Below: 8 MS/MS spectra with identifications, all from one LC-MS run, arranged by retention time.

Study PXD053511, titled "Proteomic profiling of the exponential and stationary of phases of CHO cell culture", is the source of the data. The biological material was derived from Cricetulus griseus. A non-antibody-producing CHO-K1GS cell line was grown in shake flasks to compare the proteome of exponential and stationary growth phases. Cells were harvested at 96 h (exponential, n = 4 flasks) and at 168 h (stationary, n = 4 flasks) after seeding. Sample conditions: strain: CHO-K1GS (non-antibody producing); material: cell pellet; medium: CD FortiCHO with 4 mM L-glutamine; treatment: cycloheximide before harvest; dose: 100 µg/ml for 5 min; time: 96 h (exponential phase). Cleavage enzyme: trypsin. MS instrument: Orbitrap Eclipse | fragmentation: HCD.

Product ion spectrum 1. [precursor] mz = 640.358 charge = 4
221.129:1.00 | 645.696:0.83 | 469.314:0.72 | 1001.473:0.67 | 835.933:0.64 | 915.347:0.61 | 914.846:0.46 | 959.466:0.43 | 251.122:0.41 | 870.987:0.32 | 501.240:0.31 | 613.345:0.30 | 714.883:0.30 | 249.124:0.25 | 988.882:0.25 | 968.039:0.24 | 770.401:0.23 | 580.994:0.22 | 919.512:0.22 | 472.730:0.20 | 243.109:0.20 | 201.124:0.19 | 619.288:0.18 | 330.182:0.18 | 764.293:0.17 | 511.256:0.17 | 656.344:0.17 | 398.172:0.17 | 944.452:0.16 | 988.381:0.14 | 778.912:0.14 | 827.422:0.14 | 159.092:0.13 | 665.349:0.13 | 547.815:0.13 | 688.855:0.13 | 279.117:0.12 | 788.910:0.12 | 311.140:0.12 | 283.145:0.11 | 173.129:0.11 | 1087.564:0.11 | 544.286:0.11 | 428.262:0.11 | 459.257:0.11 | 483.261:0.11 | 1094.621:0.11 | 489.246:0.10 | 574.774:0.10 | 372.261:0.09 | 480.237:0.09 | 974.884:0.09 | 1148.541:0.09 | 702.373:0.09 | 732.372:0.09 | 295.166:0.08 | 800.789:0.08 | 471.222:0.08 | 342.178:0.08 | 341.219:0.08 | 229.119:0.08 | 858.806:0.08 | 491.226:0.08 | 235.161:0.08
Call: ISFYIPPPPTHTLPTHLSAEIVK
ID confidence: probable, 90%
Molecular formula: C122H188N28O32
Bond coverage: 6 of 22
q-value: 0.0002
Matched peaks:
y18^3	645.696
y16^2	870.987
y17^3	613.345
y18^2	968.039
y16^3	580.994
y17^2	919.512
b2	201.124
b3-18	330.182
b4	511.256
internal SFY	398.172
y10^2	547.815
a2	173.129
a4	483.261
y10	1094.621

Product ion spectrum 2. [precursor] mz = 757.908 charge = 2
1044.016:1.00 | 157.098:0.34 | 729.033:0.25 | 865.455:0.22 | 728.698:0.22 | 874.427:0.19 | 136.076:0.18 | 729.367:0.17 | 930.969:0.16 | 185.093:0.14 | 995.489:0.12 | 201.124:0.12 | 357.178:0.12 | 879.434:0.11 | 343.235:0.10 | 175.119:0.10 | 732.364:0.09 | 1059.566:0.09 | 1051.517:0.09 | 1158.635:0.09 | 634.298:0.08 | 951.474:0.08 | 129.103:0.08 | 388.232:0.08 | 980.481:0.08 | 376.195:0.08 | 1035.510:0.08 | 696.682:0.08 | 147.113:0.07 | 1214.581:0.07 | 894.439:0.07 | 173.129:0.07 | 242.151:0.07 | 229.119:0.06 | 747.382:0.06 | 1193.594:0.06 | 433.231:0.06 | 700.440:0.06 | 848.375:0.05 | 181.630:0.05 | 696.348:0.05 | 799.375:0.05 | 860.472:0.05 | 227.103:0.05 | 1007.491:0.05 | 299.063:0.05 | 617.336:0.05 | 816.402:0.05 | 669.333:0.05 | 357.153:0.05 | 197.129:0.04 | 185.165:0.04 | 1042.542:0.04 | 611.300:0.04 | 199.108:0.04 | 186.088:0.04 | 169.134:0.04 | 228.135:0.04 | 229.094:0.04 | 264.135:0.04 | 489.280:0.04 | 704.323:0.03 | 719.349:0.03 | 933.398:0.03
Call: DLQVQAC[Carbamidomethyl]PFLPVK
ID confidence: probable, 90%
Molecular formula: C69H111N17O19S
Bond coverage: 7 of 12
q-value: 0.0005
Protein match: Vacuolar protein sorting-associated protein 13A isoform X4 (Vps13a, A0A9J7FLN3)
Matched peaks:
a2	201.124
b3	357.178
y3	343.235
y9	1059.566
y10	1158.635
y1-18	129.103
y1	147.113
b2	229.119
y6	700.440
y7	860.472
y9-17	1042.542

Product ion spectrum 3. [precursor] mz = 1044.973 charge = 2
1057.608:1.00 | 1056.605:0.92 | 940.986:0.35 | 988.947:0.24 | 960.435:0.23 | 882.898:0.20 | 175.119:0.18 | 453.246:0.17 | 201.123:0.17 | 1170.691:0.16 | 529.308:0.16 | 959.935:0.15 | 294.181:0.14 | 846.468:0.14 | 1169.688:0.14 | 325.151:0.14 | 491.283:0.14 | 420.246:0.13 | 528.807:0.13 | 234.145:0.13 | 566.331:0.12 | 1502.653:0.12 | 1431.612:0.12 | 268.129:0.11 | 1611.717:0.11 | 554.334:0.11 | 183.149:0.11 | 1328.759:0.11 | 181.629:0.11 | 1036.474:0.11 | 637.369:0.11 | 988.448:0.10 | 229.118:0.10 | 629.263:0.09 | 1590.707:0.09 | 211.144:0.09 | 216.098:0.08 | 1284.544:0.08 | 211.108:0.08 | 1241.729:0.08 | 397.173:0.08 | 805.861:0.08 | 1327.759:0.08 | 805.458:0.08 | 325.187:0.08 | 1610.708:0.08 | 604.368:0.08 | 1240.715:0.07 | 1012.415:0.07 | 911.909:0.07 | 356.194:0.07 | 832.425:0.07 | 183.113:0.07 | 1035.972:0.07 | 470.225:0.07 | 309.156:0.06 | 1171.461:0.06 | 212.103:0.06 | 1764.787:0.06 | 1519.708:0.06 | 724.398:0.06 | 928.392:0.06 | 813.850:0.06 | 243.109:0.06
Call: [Acetyl]-AGPGPGPGDQDEHYDFLFK
ID confidence: probable, 90%
Molecular formula: C95H129N23O31
Bond coverage: 8 of 18
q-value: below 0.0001
Protein match: Ras-related protein Rab-43 (Rab43, A0A3L7H955)
Matched peaks:
y18^2 M+1	988.947
y17^2 M+1	960.435
y15^2	882.898
y17^2	959.935
y2	294.181
b4	325.151
b3	268.129
y13 M+1	1611.717
y4	554.334
p-18^2 M+1	1036.474
y18^2	988.448
b13^2	629.263
y13^2	805.861
y13	1610.708
y6	832.425
p-18^2	1035.972
y15	1764.787
Likely interfering peptide: EVEGMTPEHC[Carbamidomethyl]IFASNTSALPINQIASVSK (3+), giving b2 229.118, y2 234.145, y4 420.246, y5 491.283, y6 604.368, y8 846.468, y10 1056.605, y11 1169.688, y13 1327.759

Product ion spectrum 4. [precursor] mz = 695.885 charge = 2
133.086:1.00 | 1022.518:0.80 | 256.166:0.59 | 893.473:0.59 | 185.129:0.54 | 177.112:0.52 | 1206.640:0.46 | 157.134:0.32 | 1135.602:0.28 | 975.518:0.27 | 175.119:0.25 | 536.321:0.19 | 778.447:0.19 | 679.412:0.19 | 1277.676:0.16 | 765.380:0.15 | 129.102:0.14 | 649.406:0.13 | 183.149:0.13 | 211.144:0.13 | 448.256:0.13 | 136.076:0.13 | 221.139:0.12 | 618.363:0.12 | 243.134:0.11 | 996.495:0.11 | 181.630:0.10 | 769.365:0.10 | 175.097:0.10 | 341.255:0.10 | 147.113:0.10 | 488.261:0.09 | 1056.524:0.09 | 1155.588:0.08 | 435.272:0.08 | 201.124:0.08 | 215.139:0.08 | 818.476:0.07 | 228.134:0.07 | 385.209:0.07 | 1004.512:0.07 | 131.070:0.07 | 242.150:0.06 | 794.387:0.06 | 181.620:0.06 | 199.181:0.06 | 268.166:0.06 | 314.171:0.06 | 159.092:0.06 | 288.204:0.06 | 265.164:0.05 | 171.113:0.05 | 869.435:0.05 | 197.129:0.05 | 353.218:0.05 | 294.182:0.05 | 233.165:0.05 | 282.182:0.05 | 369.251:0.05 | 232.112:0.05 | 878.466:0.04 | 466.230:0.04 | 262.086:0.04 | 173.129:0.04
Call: IAALEDELTFLR
ID confidence: confident, 99%
Molecular formula: C63H103N15O20
Bond coverage: 11 of 11
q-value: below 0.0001
Protein match: Mitochondrial fission regulator (Mtfr2, A0A9J7FFM4)
Matched peaks:
y8	1022.518
b3	256.166
y7	893.473
b2	185.129
y10	1206.640
a2	157.134
y9	1135.602
y1	175.119
y4	536.321
y6	778.447
y11	1277.676
y5	649.406
internal LE	243.134
a4	341.255
y3	435.272
internal LT	215.139
internal AALE	385.209
y8-18	1004.512
internal ALE	314.171
y2	288.204
internal LT-18	197.129
b4	369.251

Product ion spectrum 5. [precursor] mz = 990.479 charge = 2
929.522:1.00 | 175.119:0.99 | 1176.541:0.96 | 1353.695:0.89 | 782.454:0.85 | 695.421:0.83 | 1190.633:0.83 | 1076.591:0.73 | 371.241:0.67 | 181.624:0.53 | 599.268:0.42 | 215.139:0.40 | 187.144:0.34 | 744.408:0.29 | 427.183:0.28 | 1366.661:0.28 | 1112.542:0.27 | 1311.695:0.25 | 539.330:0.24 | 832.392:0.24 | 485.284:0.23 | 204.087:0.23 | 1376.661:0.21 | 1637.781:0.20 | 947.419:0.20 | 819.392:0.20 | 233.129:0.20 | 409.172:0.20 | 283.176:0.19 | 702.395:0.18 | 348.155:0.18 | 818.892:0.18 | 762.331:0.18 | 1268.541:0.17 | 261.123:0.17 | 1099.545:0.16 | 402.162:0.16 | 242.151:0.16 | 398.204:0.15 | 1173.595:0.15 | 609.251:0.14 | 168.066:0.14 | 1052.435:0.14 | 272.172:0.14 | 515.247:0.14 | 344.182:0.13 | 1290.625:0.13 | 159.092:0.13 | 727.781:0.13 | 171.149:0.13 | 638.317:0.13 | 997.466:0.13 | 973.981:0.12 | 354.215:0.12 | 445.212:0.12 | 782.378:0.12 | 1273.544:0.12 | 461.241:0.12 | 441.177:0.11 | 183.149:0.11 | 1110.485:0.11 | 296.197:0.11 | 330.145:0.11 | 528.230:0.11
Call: TLEPYSLPFM[Oxidation]FYNDVK
ID confidence: probable, 90%
Molecular formula: C94H134N18O27S
Bond coverage: 5 of 15
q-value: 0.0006
Matched peaks:
y9	1176.541
b2	215.139
a2	187.144
y9-64	1112.542
y11	1376.661
y13^2 M+1	819.392
y13^2	818.892
b3	344.182
y5	638.317

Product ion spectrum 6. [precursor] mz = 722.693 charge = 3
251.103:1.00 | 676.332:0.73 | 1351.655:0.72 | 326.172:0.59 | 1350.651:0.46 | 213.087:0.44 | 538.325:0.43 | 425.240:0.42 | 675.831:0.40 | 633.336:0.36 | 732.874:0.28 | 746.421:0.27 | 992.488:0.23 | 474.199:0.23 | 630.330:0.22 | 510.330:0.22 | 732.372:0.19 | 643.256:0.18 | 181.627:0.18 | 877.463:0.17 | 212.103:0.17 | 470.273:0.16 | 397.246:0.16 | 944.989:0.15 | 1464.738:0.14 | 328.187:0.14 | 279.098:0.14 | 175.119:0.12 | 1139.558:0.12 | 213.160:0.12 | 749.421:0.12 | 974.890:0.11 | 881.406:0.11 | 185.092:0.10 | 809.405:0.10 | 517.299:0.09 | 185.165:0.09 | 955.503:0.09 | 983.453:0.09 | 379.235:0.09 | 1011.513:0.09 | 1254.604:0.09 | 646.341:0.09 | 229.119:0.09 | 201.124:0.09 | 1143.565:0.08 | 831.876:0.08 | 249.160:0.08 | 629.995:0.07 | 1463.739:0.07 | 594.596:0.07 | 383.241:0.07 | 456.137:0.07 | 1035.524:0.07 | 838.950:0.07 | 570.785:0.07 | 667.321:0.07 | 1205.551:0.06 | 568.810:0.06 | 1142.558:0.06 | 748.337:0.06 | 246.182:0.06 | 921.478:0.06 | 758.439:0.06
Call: DYPDLVLPNFDMLYSHVK
ID confidence: confident, 99%
Molecular formula: C101H148N22O29S
Bond coverage: 11 of 17
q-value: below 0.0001
Matched peaks:
a2	251.103
y11 M+1	1351.655
internal PDL	326.172
y11	1350.651
internal PDLVL	538.325
internal PDLV	425.240
y11^2	675.831
y5	633.336
y12^2 M+1	732.874
y6	746.421
y8	992.488
internal PNFD	474.199
y12^2	732.372
y7	877.463
y4	470.273
internal DLV	328.187
b2	279.098
y9	1139.558
y16^3	629.995
y12	1463.739
y3	383.241
y11-17^2	667.321
y2	246.182

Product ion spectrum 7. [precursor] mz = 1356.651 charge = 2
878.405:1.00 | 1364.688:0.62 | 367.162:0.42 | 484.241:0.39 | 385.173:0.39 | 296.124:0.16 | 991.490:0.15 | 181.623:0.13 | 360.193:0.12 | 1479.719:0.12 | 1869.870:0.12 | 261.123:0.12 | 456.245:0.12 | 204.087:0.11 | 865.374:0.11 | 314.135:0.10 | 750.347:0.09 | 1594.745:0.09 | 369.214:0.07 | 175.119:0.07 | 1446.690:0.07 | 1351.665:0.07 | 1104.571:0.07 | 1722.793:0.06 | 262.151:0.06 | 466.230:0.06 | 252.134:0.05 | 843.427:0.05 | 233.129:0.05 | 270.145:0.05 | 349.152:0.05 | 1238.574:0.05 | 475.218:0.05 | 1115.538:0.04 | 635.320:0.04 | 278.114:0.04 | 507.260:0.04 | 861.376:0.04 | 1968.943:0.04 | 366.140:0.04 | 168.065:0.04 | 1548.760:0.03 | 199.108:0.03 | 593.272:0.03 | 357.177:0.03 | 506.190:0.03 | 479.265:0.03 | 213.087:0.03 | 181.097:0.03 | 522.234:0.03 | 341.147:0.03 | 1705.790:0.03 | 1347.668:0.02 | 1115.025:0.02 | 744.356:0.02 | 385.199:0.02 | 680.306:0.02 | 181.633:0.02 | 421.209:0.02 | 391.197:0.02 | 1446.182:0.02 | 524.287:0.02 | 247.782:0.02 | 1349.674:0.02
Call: DPTAVPYVFQDDPYLIPTSAMESR
ID confidence: confident, 99%
Molecular formula: C122H182N28O40S
Bond coverage: 19 of 23
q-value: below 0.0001
Protein match: Small ribosomal subunit protein mS39 (Ptcd3, A0A8C2LV87)
Matched peaks:
y8	878.405
y12	1364.688
b4-18	367.162
b5	484.241
b4	385.173
b3-18	296.124
y9	991.490
internal VPY	360.193
y13	1479.719
y16	1869.870
internal PY	261.123
a5	456.245
b3	314.135
internal PYVFQD	750.347
y14	1594.745
internal PTAV	369.214
y1	175.119
y10	1104.571
y15	1722.793
y2	262.151
b5-18	466.230
internal PTA-18	252.134
b8	843.427
internal PY-28	233.129
internal PTA	270.145
internal PYVFQ	635.320
internal PYVF	507.260
y8-17	861.376
y17	1968.943
internal PT	199.108
y5	593.272
a4	357.177
internal FQDD	506.190
b2	213.087
internal PT-18	181.097
y4	522.234
y15-17	1705.790
y19^2	1115.025
b7	744.356
y6	680.306
y3	391.197

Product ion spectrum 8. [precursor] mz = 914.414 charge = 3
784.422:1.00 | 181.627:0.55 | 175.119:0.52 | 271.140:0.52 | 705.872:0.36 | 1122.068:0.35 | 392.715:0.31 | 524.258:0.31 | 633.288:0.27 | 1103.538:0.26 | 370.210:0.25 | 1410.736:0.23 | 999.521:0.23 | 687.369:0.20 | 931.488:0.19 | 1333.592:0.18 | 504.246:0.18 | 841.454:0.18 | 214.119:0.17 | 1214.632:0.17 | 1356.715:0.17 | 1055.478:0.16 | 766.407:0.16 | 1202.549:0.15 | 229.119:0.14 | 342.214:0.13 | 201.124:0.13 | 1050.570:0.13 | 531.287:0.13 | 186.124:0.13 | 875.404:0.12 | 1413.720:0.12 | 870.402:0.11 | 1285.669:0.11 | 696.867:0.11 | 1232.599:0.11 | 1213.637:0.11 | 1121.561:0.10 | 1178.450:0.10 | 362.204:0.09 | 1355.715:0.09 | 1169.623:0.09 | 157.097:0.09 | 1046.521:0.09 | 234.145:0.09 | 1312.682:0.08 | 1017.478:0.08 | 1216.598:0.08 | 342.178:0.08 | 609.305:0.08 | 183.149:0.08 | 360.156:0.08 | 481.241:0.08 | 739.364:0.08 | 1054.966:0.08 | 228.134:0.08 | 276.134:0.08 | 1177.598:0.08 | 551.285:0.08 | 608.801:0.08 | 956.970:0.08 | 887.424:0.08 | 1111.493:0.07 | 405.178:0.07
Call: DLFGAEPFDPFNC[Carbamidomethyl]GAGDFPPDIQSK
ID confidence: probable, 90%
Molecular formula: C124H173N29O40S
Bond coverage: 11 of 24
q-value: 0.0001
Matched peaks:
y7	784.422
y7^2	392.715
b6	633.288
y10	1103.538
y6	687.369
y8	931.488
b5	504.246
y7-18	766.407
b2	229.119
a2	201.124
y16^2	875.404
y3	362.204
y9	1046.521
y2	234.145
internal PFD	360.156
y19^2	1054.966
internal FGA	276.134
internal PPDIQ	551.285
internal FGAE	405.178